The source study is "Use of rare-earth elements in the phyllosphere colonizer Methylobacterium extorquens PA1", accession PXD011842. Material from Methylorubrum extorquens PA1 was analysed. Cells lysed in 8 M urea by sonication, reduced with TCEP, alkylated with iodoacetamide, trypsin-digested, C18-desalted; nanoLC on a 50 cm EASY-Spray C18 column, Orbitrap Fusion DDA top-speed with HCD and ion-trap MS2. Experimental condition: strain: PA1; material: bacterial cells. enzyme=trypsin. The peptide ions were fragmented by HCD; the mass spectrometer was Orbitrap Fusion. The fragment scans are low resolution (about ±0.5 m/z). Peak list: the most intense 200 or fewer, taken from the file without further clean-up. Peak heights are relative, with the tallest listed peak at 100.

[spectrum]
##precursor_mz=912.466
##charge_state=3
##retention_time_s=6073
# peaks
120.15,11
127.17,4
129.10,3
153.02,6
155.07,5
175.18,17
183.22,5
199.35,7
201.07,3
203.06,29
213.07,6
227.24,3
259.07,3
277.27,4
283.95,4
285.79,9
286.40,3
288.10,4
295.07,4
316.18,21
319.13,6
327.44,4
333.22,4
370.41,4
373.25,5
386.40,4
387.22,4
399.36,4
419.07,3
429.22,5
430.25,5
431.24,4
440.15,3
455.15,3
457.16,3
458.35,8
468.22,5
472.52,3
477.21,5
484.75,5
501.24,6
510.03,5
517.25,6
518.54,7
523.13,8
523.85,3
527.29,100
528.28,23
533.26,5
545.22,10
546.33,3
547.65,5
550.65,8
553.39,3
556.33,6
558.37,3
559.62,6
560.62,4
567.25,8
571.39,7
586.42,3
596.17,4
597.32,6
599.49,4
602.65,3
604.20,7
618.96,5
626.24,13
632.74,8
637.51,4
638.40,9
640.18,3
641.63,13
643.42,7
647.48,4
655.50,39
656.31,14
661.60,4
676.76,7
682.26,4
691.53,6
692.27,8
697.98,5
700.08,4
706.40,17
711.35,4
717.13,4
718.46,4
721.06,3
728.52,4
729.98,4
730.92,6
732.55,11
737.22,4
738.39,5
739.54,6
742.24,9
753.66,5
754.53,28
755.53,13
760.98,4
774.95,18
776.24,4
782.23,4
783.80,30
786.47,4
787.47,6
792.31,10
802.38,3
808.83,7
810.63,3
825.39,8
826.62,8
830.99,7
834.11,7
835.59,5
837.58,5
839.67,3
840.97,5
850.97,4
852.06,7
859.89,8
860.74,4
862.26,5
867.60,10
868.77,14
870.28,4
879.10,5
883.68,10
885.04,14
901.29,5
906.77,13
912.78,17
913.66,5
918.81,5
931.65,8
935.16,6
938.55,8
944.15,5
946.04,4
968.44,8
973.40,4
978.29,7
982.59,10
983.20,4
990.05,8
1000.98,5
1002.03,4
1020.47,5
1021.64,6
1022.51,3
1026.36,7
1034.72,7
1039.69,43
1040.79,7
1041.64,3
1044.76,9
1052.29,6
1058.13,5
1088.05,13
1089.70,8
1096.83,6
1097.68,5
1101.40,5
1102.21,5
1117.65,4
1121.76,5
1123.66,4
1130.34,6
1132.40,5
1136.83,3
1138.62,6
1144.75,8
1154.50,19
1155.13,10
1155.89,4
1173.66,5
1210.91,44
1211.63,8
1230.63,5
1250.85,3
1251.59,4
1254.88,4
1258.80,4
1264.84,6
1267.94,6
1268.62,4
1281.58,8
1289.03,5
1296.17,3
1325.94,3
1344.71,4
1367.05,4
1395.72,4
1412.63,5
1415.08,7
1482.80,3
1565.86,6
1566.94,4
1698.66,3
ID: AMLLDNDSTRFFATIGDLVQPGPTR (0.99)
Bonds covered: 17 of 24; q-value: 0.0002; Measured neutral mass: 2734.376 Da
Marked peaks: 175.18 -> y1, 373.25 -> y3, 430.25 -> y4, 527.29 -> y5, 655.50 -> y6, 754.53 -> y7, 867.60 -> y8, 982.59 -> y9, 938.55 -> y17^2+, 626.24 -> y17^3+, 1154.50 -> y21^2+, 1210.91 -> y22^2+, 203.06 -> b2, 316.18 -> b3, 429.22 -> b4, 1117.65 -> b10, 632.74 -> b11^2+, 706.40 -> b12^2+, 1482.80 -> b13, 742.24 -> b13^2+, 792.31 -> b14^2+, 638.40 -> y6-NH3, 868.77 -> b16-H2O^2+, 783.80 -> b14-H2O^2+ or b14-NH3^2+, 1039.69 -> y10 or y19^2+, 906.77 -> parent-H2O^3+, 120.15 -> immonium F, 528.28 -> y5 isotope, 656.31 -> y6 isotope, 755.53 -> y7 isotope